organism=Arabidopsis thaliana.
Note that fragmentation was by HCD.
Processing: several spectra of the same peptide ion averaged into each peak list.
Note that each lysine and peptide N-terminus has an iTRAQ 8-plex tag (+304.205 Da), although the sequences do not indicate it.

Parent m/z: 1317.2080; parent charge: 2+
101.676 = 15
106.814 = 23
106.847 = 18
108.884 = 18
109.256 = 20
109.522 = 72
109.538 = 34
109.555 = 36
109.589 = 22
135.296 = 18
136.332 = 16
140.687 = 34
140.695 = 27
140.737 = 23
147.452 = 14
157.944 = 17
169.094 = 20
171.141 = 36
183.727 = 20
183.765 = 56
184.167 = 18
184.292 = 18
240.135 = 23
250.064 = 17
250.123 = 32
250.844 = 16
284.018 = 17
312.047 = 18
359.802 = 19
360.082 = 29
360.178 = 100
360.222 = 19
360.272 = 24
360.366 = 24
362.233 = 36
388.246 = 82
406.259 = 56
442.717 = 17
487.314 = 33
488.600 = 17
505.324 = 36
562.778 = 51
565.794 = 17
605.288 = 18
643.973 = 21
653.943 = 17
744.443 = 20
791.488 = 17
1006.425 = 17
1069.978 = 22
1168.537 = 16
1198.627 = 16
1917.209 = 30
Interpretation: TVPAAVPAIVFLSGGQSEEEATR (tentative)
Peak assignments:
406.259,b1
487.314,b2-H2O
505.324,b2
605.288,y5
744.443,b5
1006.425,y9